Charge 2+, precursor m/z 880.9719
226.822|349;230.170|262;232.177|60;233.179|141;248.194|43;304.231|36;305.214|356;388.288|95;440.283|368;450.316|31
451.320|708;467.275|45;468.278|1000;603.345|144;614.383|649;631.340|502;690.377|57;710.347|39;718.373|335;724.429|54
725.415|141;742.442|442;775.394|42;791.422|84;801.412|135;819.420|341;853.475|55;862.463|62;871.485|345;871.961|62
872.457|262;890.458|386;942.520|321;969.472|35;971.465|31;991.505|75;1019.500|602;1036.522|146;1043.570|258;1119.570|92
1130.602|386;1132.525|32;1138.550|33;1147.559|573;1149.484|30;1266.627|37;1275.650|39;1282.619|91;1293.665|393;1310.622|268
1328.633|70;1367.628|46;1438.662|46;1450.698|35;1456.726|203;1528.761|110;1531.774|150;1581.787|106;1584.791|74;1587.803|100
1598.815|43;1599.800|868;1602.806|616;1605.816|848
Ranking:
#1 [+304.2071]-YYSTAEQYK[+304.2071] 0.99
Calculated monoisotopic mass: 1759.9278 Da | Mass error: +0.8 ppm | Bonds covered: 8 of 8 | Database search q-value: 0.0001 | Neutral mass: 1759.929 Da | Order taken from the database: none
Peak labels:
| m/z | ion |
|---|---|
| 451.320 | y1 +K[+304.2071] |
| 614.383 | y2 +Y |
| 742.442 | y3 +Q |
| 871.485 | y4 +E |
| 942.520 | y5 +A |
| 1043.570 | y6 +T |
| 1130.602 | y7 +S |
| 1293.665 | y8 +Y |
| 468.278 | b1 +[+304.2071]-Y |
| 631.340 | b2 +Y |
| 718.373 | b3 +S |
| 819.420 | b4 +T |
| 890.458 | b5 +A |
| 1019.500 | b6 +E |
| 1147.559 | b7 +Q |
| 1310.622 | b8 +Y |
| 724.429 | y3-H2O |
| 725.415 | y3-NH3 |
| 853.475 | y4-H2O |
| 1275.650 | y8-H2O |
| 801.412 | b4-H2O |
| 440.283 | a1 |
| 603.345 | a2 |
| 690.377 | a3 |
| 791.422 | a4 |
| 862.463 | a5 |
| 991.505 | a6 |
| 1119.570 | a7 |
| 1282.619 | a8 |
| 871.961 | parent-H2O 2+ |
| 872.457 | parent-NH3 2+ |
| 305.214 | cleaved tag |

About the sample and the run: The proteins had been digested by trypsin. The measurements were made on Orbitrap Fusion Lumos.